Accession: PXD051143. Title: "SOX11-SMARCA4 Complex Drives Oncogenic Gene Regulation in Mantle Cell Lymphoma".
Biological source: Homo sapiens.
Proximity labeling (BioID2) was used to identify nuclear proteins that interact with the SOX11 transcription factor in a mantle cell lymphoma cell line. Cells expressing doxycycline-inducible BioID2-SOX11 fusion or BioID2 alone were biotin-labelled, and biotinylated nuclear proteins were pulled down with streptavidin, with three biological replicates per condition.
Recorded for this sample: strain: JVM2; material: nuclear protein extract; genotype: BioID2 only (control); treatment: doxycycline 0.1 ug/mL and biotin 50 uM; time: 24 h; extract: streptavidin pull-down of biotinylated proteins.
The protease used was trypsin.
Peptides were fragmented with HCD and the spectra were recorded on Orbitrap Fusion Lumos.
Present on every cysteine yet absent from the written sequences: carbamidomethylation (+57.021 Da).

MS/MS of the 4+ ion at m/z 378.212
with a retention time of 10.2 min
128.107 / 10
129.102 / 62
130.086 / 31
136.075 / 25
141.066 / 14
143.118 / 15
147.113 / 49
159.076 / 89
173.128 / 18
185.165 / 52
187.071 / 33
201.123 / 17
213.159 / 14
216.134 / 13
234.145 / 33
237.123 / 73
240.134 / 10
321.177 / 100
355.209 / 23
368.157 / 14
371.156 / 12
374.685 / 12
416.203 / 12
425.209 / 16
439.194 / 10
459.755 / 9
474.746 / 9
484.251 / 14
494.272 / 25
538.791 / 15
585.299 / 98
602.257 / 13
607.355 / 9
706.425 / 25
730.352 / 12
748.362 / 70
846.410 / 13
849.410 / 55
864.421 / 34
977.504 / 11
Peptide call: VLKQ[Deamidated]VHPDTGISSK
Probability correct: 95%
PTMs: deamidation on Q4
Bond coverage: 8 of 13
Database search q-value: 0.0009
Measured neutral mass: 1508.819 Da
Order not shown by the fragments: V1-L2, Q4-H6, P7-D8, T9-G10
Annotated peaks:
321.18	y(3)+
585.30	y(11)++
129.10	y(1)-H2O+
185.17	a(2)+
147.11	y(1)+
234.15	y(2)+
130.09	y(1)-NH3+
706.43	b(6)+
494.27	internal-KQ[Deamidated]VH
538.79	b(10)++
213.16	b(2)+
216.13	y(2)-H2O+
371.16	internal-PDTG
459.76	b(8)++